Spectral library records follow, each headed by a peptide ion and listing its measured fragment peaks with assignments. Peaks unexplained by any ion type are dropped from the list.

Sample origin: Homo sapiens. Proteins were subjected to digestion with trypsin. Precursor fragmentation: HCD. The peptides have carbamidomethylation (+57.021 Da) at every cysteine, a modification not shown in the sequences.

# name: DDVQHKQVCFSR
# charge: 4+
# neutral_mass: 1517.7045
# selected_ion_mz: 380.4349
mz[262.152]=100 y_2
mz[409.221]=95 y_3
mz[120.081]=73 imm(F)
mz[531.271]=57 y_8 2+
mz[569.252]=50 y_4
mz[175.120]=35 y_1
mz[586.790]=34 y_9-NH3 2+
mz[110.072]=31 imm(H)
mz[668.320]=25 y_5
mz[133.044]=25 imm(C(cam))
mz[796.379]=25 y_6
mz[203.067]=24 a_2
mz[586.294]=24 y_9-H2O 2+
mz[430.226]=20 y_10 3+
mz[462.742]=19 y_7 2+
mz[101.072]=18 imm(Q)
mz[231.062]=16 b_2
mz[468.567]=15 y_11 3+
mz[245.125]=12 y_2-NH3
mz[924.473]=12 y_7
mz[266.161]=10 internal-HK
$$$$
Posterior probability: 0.99